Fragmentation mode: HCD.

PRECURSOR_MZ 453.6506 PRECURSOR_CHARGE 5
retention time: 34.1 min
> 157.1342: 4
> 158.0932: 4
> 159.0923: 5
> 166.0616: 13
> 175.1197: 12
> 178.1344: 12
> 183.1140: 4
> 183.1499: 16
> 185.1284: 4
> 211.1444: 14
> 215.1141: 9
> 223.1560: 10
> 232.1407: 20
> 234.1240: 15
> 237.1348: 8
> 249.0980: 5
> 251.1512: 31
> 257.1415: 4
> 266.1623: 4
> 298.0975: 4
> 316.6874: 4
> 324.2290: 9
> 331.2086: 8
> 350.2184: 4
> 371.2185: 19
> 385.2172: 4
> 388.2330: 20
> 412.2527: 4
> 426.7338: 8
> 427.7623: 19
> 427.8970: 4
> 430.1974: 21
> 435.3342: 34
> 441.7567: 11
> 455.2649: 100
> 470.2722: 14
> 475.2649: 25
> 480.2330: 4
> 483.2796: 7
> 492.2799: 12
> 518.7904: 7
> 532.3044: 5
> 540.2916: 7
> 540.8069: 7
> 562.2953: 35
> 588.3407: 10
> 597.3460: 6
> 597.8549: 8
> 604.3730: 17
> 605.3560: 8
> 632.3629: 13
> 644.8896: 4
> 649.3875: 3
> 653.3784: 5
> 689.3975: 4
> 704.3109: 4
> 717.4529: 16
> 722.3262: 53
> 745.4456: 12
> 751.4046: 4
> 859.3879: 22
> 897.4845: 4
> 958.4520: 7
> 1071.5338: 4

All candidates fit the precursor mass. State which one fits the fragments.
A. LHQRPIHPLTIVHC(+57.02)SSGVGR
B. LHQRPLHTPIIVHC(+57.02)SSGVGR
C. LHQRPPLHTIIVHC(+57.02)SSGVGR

(B)
b and y ions with a match: 17 for A, 20 for B and 16 for C.

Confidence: confident
Interpreted peaks: 175.1197 = y1, 232.1407 = y2, 331.2086 = y3, 388.2330 = y4, 475.2649 = y5, 562.2953 = y6, 722.3262 = y7, 859.3879 = y8, 430.1974 = y8 2+, 958.4520 = y9, 1071.5338 = y10, 427.8970 = y12 3+, 251.1512 = b2, 632.3629 = b5, 316.6874 = b5 2+, 745.4456 = b6, 441.7567 = b7 2+, 492.2799 = b8 2+, 540.8069 = b9 2+, 597.3460 = b10 2+, 158.0932 = y1-NH3, 215.1141 = y2-NH3, 704.3109 = y7-H2O, 483.2796 = b8-H2O 2+, 588.3407 = b10-H2O 2+, 644.8896 = b11-H2O 2+, 223.1560 = a2, 604.3730 = a5, 717.4529 = a6, 183.1499 = int. PL-CO, 211.1444 = int. PL, 237.1348 = int. VH, 298.0975 = int. HC(+57.02), 324.2290 = int. PII, 350.2184 = int. IVH